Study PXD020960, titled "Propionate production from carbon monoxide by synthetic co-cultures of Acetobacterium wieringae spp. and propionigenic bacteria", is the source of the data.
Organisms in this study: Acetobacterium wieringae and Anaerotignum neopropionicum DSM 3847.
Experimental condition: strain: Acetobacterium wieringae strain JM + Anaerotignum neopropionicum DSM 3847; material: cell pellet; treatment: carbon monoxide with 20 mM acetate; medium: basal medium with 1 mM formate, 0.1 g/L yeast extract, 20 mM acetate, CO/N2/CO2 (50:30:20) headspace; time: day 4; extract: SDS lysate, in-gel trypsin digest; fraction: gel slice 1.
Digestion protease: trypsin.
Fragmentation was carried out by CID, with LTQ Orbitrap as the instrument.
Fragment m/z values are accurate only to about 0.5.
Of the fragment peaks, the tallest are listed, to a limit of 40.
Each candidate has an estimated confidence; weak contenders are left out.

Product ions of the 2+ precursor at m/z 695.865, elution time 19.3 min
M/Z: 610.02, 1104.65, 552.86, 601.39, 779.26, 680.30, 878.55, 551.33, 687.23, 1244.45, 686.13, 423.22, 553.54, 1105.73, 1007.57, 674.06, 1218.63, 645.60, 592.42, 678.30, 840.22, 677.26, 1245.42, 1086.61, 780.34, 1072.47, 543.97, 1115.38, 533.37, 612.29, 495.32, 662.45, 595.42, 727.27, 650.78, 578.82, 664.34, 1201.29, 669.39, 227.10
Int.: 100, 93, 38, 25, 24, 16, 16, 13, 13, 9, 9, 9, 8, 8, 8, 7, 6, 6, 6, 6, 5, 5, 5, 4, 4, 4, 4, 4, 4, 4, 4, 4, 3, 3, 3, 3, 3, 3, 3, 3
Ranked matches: {"TANPEVVEKFEK": 0.99}
Molecular formula: C62H99N15O21; Monoisotopic mass: 1389.7140 Da; Backbone bonds with an ion: 11 of 11; From protein: Formate dehydrogenase subunit alpha (fdhF, A0A1F2PKE7); Residues: 566-577; Species: Acetobacterium wieringae
Assignments: y10^2 (610.02), y9 (1104.65), y9^2 (552.86), y6 (779.26), y5 (680.30), y7 (878.55), y4 (551.33), b11 (1244.45), y3 (423.22), y9+i (1105.73), y8 (1007.57), y10 (1218.63), y11^2 (645.60), b8 (840.22), b11+i (1245.42), y9-H2O (1086.61), y6+i (780.34), b10 (1115.38), y4-H2O (533.37), b6 (612.29), y5-H2O (662.45), b6-NH3 (595.42)